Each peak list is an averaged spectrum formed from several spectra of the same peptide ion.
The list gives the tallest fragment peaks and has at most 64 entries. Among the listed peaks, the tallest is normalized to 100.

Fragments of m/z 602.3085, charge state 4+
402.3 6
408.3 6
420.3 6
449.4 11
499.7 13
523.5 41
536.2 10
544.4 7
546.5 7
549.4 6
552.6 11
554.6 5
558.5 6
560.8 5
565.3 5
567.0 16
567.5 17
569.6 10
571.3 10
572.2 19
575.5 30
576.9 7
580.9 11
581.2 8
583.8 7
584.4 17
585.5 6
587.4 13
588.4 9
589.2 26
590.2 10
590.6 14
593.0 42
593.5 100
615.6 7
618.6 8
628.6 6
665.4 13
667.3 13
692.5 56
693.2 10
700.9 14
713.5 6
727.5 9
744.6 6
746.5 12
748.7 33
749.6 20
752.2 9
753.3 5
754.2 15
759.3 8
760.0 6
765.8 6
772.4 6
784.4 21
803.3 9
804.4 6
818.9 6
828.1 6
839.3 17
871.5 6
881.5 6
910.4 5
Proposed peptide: IPTHTHPIPIFEIASSEQTC[Carbamidomethyl]K (99%)
Modifications: carbamidomethylation on C20; Elemental formula: C107H168N28O33S; Share of listed intensity explained: 28%; Protein: NURS complex subunit pir2 (pir2, O94326); Organism: Schizosaccharomyces pombe
Peak annotations:
m/z 692.5: b(12) 2+
m/z 523.5: b(14) 3+
m/z 784.4: b(7) or b(14) 2+
m/z 839.3: y(7)
m/z 667.3: b(18) 3+
m/z 665.4: y(5)
m/z 449.4: b(4) or b(8) 2+
m/z 552.6: b(15) 3+
m/z 536.2: y(4)
m/z 752.2: y(6)
m/z 576.9: y(10) 2+
m/z 408.3: y(3)
m/z 871.5: b(16) 2+
m/z 828.1: b(15) 2+
m/z 554.6: b(10) 2+
m/z 910.4: y(8)
m/z 753.3: y(6) M+1

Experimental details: Sample organism: Schizosaccharomyces pombe. MS/MS fragmentation: CID. Fragment tolerance: 0.5 m/z.